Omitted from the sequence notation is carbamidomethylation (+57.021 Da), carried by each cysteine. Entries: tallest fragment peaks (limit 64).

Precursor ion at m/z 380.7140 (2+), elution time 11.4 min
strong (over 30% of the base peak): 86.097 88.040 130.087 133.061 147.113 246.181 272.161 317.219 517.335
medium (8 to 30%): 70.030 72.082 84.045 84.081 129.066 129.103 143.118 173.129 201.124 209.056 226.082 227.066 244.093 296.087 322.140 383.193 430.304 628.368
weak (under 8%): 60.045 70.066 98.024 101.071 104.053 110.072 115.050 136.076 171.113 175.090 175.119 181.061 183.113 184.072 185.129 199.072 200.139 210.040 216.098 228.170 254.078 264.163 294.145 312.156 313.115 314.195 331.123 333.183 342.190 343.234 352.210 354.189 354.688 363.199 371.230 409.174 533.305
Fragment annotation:
60.05,imm(S)
72.08,imm(V)
84.05,imm(Q-NH3)
84.08,imm(K-NH3)
86.10,imm(L/I)
88.04,a1
101.07,imm(Q)
129.10,y1-H2O
130.09,y1-NH3
143.12,AV-CO internal
147.11,y1
171.11,AV internal
173.13,SI-CO internal
183.11,SI-H2O internal
185.13,IA internal
201.12,SI internal
216.10,a2
226.08,b2-H2O
227.07,b2-NH3
228.17,y2-H2O
244.09,b2
246.18,y2
272.16,SIA internal
313.12,b3-H2O
314.20,y6-H2O++
317.22,y3
331.12,b3
371.23,SIAV internal
430.30,y4
517.34,y5
628.37,y6-NH3
Ranking:
1. DQSIAVK, 0.99
Modifications: none | Chemical formula: C32H57N9O12 | Error: +1.0 ppm | Explained intensity: 69% | Cleavages seen: 5 of 6 | Precursor neutral mass: 759.413 Da | Order not shown by the fragments: D1-Q2

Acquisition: The protein sample was treated with trypsin for digestion. Peptide fragmentation: HCD.